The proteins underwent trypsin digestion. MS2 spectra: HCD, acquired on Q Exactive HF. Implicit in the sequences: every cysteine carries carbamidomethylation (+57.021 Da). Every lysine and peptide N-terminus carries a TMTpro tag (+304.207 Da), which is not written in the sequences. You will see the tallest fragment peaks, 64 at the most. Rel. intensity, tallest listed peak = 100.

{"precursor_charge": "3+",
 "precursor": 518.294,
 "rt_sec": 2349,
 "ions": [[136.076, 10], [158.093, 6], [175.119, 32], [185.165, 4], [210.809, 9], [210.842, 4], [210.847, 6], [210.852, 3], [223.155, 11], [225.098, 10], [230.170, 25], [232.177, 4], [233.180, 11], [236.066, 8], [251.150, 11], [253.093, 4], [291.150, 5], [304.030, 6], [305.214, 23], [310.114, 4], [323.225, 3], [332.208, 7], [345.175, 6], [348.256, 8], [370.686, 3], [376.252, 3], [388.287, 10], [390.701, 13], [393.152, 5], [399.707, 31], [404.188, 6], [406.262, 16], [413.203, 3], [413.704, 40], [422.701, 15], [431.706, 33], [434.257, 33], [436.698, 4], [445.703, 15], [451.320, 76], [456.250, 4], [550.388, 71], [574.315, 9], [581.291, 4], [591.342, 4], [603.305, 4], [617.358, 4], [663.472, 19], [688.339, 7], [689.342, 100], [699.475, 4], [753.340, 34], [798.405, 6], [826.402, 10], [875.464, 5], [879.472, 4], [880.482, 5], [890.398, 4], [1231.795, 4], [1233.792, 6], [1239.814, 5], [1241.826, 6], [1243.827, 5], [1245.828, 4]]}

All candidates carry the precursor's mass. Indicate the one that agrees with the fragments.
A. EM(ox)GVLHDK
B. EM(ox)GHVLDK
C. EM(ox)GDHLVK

Best fit: C

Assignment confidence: 99%
Assignments: 305.21 tag ion; 310.11 int(GDH); 406.26 a1; 434.26 b1; 436.70 b5-H2O²⁺; 445.70 b5²⁺; 451.32 y1; 550.39 y2; 574.32 b3-CH4SO; 581.29 b2; 663.47 y3; 689.34 b4-CH4SO; 753.34 b4; 826.40 b5-CH4SO; 890.40 b5